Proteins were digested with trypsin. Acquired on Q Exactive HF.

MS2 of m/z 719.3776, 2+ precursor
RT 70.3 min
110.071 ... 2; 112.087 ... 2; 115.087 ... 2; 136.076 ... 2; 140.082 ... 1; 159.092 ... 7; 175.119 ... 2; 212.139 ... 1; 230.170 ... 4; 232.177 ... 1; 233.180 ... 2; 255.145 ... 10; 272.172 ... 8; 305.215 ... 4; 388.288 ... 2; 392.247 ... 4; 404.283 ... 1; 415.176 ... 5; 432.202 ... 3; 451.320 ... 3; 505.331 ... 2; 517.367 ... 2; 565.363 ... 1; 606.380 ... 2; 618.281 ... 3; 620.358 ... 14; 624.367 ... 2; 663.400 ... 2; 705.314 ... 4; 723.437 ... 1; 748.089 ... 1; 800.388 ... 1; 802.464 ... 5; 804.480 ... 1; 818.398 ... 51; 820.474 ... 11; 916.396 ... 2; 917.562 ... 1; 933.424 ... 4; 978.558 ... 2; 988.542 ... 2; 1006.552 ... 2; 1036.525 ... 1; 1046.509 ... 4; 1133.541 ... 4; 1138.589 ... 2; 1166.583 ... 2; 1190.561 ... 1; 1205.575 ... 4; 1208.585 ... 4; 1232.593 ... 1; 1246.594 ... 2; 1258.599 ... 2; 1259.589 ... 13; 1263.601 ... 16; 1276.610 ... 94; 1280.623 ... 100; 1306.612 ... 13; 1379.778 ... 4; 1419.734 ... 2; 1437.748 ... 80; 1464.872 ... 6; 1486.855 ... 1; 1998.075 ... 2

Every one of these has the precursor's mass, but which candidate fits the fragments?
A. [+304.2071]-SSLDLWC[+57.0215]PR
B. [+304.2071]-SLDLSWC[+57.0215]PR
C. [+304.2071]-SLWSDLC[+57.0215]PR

Candidate B. Matched b and y ions: 9 for A, 14 for B and 9 for C.

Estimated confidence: 99%
Ion assignments:
ion	m/z
immonium R-NH3	112.087
immonium W	159.092
y1	175.119
y2-NH3	255.145
y2	272.172
whole tag	305.215
b1	392.247
y3-NH3	415.176
y3	432.202
b2	505.331
y4	618.281
b3	620.358
y5	705.314
y6-H2O	800.388
b5-H2O	802.464
y6	818.398
b5	820.474
y7-NH3	916.396
y7	933.424
a6	978.558
b6-H2O	988.542
b6	1006.552
y8	1046.509
a7	1138.589
b7	1166.583
p	1437.748